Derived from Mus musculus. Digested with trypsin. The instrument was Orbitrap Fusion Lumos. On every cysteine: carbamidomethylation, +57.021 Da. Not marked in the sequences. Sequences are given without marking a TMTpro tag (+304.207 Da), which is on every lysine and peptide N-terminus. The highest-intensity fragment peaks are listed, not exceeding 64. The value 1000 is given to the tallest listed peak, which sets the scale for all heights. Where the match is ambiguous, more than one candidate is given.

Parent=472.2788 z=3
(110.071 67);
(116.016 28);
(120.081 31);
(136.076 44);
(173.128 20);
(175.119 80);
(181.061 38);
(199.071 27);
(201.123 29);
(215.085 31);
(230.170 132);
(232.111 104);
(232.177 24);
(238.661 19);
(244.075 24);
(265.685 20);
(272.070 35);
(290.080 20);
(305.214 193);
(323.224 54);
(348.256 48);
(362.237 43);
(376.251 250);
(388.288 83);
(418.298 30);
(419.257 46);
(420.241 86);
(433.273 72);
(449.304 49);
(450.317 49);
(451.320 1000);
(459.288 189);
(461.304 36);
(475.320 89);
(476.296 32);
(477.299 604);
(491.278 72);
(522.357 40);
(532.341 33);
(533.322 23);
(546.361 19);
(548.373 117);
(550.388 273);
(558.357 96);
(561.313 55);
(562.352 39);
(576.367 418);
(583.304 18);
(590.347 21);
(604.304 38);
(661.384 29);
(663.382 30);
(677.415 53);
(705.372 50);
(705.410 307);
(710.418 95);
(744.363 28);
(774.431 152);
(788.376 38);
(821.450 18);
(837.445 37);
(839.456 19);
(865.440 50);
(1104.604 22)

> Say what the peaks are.
451.320  y1
477.299  b2
576.367  b3
705.410  b4
550.388  y2
376.251  b1
305.214  cleaved tag
459.288  b2-H2O
548.373  a3
558.357  b3-H2O
710.418  y3
677.415  a4
865.440  b5
449.304  a2
348.256  a1
837.445  a5
272.070  internal EC-H2O
201.123  internal TV
290.080  internal EC
173.128  internal TV-CO
839.456  y4
821.450  y4-H2O

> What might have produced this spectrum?
- ATVECVK [near certain]

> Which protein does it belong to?
Cold shock domain-containing protein E1 (Csde1, Q91W50), residues 676 to 682.

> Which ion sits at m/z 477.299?
That's b2 at m/z 477.299, in other words the first 2 residues (AT), charge 1+.

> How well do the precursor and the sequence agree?
Error -0.1 ppm vs. calculated m/z 472.2788.

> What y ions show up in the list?
y1, y2, y3 and y4.